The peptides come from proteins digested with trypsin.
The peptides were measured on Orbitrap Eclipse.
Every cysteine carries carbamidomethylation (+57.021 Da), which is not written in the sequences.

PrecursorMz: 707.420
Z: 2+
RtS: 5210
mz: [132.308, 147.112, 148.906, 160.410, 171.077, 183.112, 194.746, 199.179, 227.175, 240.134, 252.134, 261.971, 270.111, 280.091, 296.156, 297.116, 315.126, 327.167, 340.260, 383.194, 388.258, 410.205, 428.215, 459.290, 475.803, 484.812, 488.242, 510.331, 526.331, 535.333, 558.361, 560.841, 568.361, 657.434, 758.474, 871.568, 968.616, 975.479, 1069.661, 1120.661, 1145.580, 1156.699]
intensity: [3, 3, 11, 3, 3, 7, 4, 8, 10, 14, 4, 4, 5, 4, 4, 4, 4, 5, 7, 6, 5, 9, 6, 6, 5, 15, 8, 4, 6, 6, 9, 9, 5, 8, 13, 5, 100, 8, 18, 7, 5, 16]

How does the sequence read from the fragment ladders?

For the precursor at m/z 707.420 in charge state 2+, the neutral mass is 1412.825 Da.

y ladder, read from the C-terminal end, beginning with water plus a proton (19.018):
y1 147.112: +128.094 = K
y? 388.258: +241.146 = a gap (could be L/I + Q, in either order)
y? 459.290: +71.032 = A
y? 558.361: +99.071 = V
y? 657.434: +99.073 = V
y? 758.474: +101.040 = T
y? 871.568: +113.094 = L/I
y? 968.616: +97.048 = P
y? 1069.661: +101.045 = T
y? 1156.699: +87.038 = S
Final y -> MH+: 257.13 = a gap (could be A + W, or E + K, or R + T, in either order)

Reading, N- to C-terminus: [gap 257.13]STPLTVVA[gap 241.146]K (unresolved stretches are given as masses). Each L may be isoleucine.

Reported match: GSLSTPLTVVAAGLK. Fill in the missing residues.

257.13: GSL, 257.138 by calculation
241.146: AGL, 241.143 by calculation
The peptide's calculated mass is 1412.824 Da.

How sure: almost certain
Peak identities:
y1	147.112
b3-18	240.134
b4-18	327.167
y4	388.258
b5-18	428.215
y5	459.290
y10-18^2	475.803
y10^2	484.812
internal PLTVV	510.331
y11-18^2	526.331
y11^2	535.333
y6	558.361
y7	657.434
y8	758.474
y9	871.568
y10	968.616
y11	1069.661
y12	1156.699